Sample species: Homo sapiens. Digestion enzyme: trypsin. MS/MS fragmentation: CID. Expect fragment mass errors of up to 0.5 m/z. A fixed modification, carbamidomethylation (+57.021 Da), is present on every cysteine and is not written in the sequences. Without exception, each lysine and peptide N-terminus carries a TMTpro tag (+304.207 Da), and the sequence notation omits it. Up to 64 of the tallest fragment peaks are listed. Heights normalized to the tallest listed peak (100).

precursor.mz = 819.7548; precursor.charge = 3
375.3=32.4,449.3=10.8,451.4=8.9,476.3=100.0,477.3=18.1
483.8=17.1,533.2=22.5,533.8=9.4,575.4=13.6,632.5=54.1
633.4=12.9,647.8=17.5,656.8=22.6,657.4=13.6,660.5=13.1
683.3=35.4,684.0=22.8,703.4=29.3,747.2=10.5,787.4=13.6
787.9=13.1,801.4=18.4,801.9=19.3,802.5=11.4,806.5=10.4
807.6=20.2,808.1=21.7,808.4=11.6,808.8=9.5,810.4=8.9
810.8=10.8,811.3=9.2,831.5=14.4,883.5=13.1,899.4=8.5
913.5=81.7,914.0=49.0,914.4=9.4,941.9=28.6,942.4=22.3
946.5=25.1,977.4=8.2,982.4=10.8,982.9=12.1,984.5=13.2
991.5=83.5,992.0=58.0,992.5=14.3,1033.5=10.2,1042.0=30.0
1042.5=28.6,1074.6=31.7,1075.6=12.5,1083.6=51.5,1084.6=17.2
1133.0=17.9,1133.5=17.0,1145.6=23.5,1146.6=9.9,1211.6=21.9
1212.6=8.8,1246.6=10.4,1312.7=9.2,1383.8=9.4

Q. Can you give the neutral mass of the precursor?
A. The expression (m/z − 1.00728) × 3 evaluates to 2456.243 Da.

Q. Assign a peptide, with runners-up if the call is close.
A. GSPSSYTVQTAQDQAGVTSIR (0.99)

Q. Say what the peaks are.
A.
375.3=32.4 y3,449.3=10.8 b2,451.4=8.9 unassigned,476.3=100.0 y4,477.3=18.1 y4 M+1
483.8=17.1 unassigned,533.2=22.5 unassigned,533.8=9.4 unassigned,575.4=13.6 y5,632.5=54.1 y6
633.4=12.9 unassigned,647.8=17.5 unassigned,656.8=22.6 b10^2+,657.4=13.6 unassigned,660.5=13.1 unassigned
683.3=35.4 b11-H2O^2+,684.0=22.8 unassigned,703.4=29.3 y7,747.2=10.5 unassigned,787.4=13.6 unassigned
787.9=13.1 y15^2+,801.4=18.4 unassigned,801.9=19.3 unassigned,802.5=11.4 unassigned,806.5=10.4 unassigned
807.6=20.2 unassigned,808.1=21.7 unassigned,808.4=11.6 unassigned,808.8=9.5 unassigned,810.4=8.9 unassigned
810.8=10.8 unassigned,811.3=9.2 unassigned,831.5=14.4 y8,883.5=13.1 b6,899.4=8.5 unassigned
913.5=81.7 unassigned,914.0=49.0 unassigned,914.4=9.4 unassigned,941.9=28.6 b16^2+,942.4=22.3 unassigned
946.5=25.1 y9,977.4=8.2 unassigned,982.4=10.8 unassigned,982.9=12.1 unassigned,984.5=13.2 b7
991.5=83.5 b17^2+,992.0=58.0 unassigned,992.5=14.3 unassigned,1033.5=10.2 unassigned,1042.0=30.0 b18^2+
1042.5=28.6 unassigned,1074.6=31.7 y10,1075.6=12.5 y10 M+1,1083.6=51.5 b8,1084.6=17.2 b8 M+1
1133.0=17.9 unassigned,1133.5=17.0 unassigned,1145.6=23.5 y11,1146.6=9.9 y11 M+1,1211.6=21.9 b9
1212.6=8.8 b9 M+1,1246.6=10.4 y12,1312.7=9.2 b10,1383.8=9.4 b11